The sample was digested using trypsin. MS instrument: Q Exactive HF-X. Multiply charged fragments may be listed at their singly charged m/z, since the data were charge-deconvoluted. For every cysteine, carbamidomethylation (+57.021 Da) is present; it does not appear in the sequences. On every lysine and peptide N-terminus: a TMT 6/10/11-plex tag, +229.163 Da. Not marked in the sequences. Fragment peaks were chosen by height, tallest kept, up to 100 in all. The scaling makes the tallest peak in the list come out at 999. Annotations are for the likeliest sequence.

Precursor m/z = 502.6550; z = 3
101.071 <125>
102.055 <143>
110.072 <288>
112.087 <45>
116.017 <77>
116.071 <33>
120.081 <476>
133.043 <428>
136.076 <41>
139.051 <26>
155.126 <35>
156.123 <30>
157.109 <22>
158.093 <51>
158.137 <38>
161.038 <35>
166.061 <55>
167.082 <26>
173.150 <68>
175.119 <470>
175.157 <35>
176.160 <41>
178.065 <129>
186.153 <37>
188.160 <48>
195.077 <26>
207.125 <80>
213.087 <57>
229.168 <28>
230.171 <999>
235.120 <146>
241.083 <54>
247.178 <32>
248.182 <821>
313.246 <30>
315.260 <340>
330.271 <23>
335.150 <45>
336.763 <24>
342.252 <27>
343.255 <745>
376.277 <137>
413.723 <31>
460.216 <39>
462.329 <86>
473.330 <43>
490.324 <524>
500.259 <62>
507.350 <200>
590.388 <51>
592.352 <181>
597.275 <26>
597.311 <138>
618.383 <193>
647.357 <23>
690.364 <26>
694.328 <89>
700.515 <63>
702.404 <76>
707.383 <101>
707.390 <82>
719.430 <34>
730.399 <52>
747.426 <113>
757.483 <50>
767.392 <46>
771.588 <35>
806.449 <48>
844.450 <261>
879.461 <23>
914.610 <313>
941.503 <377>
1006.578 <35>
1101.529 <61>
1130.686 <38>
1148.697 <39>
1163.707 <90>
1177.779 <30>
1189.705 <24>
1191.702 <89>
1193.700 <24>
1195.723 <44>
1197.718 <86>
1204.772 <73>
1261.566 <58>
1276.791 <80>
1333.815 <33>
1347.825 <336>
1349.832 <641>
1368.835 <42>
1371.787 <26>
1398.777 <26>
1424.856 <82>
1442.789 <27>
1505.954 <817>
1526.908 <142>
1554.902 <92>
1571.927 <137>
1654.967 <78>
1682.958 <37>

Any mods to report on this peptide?
No reportable modification.

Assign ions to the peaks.
376.277 (y1 +K) | 592.352 (y3 +SE) | 707.383 (y4 +D) | 806.449 (y5 +V) | 1163.707 (y6 +K) | 343.255 (b1 +I) | 700.515 (b2 +K) | 914.610 (b4 +VD) | 1130.686 (b6 +SE) | 315.260 (a1) | 771.588 (a3) | 1505.954 (p) | 102.055 (immonium E) | 230.171 (tag ion)

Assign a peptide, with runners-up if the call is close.
1. IKVDSEK (98%)

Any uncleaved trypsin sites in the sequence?
The sequence shows 1: after K2.

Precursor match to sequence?
Taking 502.6551 as the calculated m/z, the error equals -0.1 ppm.

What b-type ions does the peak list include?
b1, b2, b4 and b6.

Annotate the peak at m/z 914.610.
m/z 914.610 is b4: the first 4 residues (IKVD), charge 1+.